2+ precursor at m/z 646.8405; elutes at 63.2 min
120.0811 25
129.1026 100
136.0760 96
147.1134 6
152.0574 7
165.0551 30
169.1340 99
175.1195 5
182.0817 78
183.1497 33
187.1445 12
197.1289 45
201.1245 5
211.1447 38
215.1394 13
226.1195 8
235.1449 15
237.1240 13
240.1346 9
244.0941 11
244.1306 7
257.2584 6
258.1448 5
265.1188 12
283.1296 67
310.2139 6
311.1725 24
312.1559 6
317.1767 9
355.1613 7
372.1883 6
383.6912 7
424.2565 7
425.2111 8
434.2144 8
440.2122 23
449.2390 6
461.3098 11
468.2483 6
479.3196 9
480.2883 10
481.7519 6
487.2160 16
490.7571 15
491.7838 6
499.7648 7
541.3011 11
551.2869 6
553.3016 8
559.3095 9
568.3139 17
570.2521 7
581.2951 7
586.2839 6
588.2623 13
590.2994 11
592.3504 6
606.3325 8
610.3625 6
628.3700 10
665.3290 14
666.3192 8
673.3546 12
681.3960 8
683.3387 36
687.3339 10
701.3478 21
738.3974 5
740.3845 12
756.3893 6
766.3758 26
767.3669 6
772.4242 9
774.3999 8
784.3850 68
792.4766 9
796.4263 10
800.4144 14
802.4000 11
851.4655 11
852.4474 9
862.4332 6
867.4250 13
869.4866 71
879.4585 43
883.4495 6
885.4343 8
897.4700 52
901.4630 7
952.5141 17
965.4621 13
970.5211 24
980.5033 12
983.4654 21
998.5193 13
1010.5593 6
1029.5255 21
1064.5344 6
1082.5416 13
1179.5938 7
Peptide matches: {"IPVNEKDTLTY": 0.99}
Modifications: none
Monoisotopic mass: 1291.6660 Da
Precursor error: +0.4 ppm
Intensity explained: 39%
Bond coverage: 10 of 10
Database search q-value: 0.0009
Protein: Histone deacetylase complex subunit SAP30 (SAP30, O75446)
Observed mass: 1291.666 Da
Residues whose order the peaks leave open: none
Fragment matches:
182.0817  y1
283.1296  y2
740.3845  y6
983.4654  y8
1082.5416  y9
1179.5938  y10
590.2994  y10++
211.1447  b2
310.2139  b3
424.2565  b4
553.3016  b5
681.3960  b6
796.4263  b7
897.4700  b8
449.2390  b8++
1010.5593  b9
265.1188  y2-H2O
965.4621  y8-H2O
1064.5344  y9-H2O
581.2951  y10-H2O++
879.4585  b8-H2O
183.1497  a2
311.1725  int. PVN
372.1883  int. NEK
440.2122  int. PVNE
487.2160  int. NEKD
568.3139  int. PVNEK
683.3387  int. PVNEKD
136.0760  Y immonium

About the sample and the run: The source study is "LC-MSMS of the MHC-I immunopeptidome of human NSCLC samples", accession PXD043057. Taxon: Homo sapiens. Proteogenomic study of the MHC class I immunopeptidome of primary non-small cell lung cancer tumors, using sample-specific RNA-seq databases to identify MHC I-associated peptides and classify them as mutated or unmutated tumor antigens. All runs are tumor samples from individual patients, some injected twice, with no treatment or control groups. Recorded for this sample: material: lung tumor tissue; clinical group: non-small cell lung carcinoma; extract: MHC class I immunoprecipitation (W6/32), eluted peptides. Enzyme field: none; sample not digested. Measured on orbitrap.